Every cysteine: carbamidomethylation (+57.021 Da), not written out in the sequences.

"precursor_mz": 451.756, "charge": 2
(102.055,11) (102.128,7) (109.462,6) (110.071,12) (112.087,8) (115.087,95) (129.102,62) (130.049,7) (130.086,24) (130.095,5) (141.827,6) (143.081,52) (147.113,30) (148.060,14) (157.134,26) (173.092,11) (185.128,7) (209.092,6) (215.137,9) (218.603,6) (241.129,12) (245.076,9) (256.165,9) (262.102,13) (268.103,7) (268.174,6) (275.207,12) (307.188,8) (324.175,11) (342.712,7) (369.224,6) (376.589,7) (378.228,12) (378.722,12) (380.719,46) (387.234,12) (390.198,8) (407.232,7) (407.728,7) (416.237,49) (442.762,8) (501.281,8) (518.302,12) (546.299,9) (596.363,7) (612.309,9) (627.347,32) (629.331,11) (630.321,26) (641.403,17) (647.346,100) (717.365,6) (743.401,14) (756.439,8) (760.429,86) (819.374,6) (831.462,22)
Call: AAIEKKNE
Certainty: strong
Runners-up: none
Modified residues: none; Theoretical neutral mass: 901.4869 Da; Cleavages seen: 7 of 7; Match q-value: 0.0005; Neutral mass: 901.497 Da; Order not fixed by the main ion series: none
Peak labels: 148.06: y1, 262.10: y2, 390.20: y3, 518.30: y4, 647.35: y5, 324.18: y5(2+), 760.43: y6, 380.72: y6(2+), 831.46: y7, 416.24: y7(2+), 143.08: b2, 256.17: b3, 641.40: b6, 378.23: b7(2+), 130.05: y1-18, 245.08: y2-17, 629.33: y5-18, 630.32: y5-17, 743.40: y6-17, 407.23: y7-18(2+), 407.73: y7-17(2+), 369.22: b7-18(2+), 115.09: a2, 102.06: imm(E)

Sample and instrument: The analysed material came from Saccharomycopsis capsularis. Conditions of this sample: strain: NRRL Y-17639; genotype: wild type; material: cells; medium: YPD agar; time: vegetative growth, 3 days. The digesting enzyme was trypsin. Mass spectrometer Q Exactive, fragmentation HCD.